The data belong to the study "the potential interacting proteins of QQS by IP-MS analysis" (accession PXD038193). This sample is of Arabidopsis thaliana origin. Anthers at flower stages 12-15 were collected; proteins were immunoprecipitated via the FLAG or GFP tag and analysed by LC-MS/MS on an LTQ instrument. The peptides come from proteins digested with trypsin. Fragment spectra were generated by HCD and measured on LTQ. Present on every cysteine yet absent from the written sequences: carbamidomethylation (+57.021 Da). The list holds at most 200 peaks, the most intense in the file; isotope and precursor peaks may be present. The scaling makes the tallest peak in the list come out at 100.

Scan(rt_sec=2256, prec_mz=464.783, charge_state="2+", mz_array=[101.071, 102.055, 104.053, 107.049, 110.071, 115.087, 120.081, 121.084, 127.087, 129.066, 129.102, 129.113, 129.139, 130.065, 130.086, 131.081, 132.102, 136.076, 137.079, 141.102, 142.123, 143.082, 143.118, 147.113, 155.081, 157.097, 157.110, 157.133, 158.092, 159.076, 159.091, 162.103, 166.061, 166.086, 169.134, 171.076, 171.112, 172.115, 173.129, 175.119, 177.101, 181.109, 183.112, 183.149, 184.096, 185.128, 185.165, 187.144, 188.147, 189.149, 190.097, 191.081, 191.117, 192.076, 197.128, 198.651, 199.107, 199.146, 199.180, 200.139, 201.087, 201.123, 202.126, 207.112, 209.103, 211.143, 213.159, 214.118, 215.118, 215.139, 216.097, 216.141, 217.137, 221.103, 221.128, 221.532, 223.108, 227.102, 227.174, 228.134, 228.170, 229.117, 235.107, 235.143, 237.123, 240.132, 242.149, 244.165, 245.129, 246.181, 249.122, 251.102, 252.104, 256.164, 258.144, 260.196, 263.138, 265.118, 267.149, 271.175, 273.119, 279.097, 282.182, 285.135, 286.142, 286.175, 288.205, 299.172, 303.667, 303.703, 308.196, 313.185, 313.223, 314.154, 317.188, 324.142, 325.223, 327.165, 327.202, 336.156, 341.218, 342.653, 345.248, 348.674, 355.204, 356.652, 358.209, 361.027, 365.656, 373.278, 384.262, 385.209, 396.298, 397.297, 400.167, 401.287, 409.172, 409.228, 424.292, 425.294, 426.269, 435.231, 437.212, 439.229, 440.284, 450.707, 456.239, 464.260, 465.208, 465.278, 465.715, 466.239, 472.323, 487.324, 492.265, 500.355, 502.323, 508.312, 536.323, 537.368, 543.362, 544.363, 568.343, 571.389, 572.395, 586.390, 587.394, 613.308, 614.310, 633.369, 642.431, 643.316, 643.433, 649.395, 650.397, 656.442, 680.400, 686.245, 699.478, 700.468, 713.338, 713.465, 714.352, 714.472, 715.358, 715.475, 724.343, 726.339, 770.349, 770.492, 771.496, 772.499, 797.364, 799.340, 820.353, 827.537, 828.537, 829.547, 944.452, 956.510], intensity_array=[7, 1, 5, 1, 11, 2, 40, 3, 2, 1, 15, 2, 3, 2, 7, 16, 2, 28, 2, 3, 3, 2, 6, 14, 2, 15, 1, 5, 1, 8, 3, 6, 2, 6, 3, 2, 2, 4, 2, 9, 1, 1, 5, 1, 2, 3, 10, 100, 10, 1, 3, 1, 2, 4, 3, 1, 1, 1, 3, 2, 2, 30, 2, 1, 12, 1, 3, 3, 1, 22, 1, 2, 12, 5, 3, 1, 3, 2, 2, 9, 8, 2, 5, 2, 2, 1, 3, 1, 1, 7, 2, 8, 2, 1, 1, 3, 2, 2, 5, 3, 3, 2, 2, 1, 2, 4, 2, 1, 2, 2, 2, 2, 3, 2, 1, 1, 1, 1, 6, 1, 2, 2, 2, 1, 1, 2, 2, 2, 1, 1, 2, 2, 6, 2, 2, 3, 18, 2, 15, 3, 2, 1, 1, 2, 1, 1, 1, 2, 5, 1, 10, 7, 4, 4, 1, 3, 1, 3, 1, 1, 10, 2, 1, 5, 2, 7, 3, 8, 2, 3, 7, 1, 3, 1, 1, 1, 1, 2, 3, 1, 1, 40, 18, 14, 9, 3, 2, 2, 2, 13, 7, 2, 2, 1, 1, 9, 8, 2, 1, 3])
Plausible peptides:
* SAGGLAAILR - probable
Chemical formula: C40H73N13O12
Calculated mass: 927.5502 Da
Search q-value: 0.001
Measured neutral mass: 927.551 Da
Ions assigned: 129.113 -> Imm-R; 131.081 -> a(2); 158.092 -> y(1)-NH3; 159.076 -> b(2); 175.119 -> y(1); 216.097 -> b(3); 271.175 -> y(2)-NH3; 273.119 -> b(4); 288.205 -> y(2); 384.262 -> y(3)-NH3; 401.287 -> y(3); 439.229 -> b(6)-H2O; 472.323 -> y(4); 543.362 -> y(5); 544.363 -> y(5) M+1; 656.442 -> y(6); 713.465 -> y(7); 714.472 -> y(7) M+1; 715.475 -> y(7) M+2; 770.492 -> y(8); 771.496 -> y(8) M+1; 772.499 -> y(8) M+2